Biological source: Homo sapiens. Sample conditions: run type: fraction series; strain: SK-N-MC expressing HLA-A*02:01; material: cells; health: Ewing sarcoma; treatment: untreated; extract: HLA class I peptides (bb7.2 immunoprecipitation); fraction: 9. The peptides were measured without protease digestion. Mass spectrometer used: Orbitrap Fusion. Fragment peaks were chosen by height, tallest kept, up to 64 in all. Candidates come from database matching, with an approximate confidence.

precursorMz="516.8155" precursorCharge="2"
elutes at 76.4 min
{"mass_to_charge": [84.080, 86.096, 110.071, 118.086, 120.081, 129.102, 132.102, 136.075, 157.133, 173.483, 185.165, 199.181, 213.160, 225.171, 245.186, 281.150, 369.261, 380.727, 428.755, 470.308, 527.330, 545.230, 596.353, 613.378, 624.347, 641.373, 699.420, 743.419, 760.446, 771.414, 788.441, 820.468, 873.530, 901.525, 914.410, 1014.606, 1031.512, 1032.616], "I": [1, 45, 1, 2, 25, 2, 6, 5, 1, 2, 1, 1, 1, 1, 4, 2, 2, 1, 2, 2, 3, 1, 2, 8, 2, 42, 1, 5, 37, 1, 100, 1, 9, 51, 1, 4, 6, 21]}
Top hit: RIVTGNFIL
How sure: almost certain, 99%
Close rivals: none
Modifications: none
Formula: C48H81N13O12
Calculated mass: 1031.6128 Da
Precursor error: +3.6 ppm
Matched intensity: 89%
Protein match: F-box only protein 22 (FBXO22, Q8NEZ5)
Position in protein: 367-375
Observed mass: 1031.616 Da
Order taken from the database: R1-V3
What each peak is: 86.096 imm L/I, 120.081 imm F, 132.102 y1, 185.165 internal-IV-CO, 213.160 internal-IV, 245.186 y2, 369.261 b3, 470.308 b4, 527.330 b5, 613.378 a6, 624.347 b6-NH3, 641.373 b6, 760.446 a7, 771.414 b7-NH3, 788.441 b7, 873.530 a8, 901.525 b8, 1032.616 precursor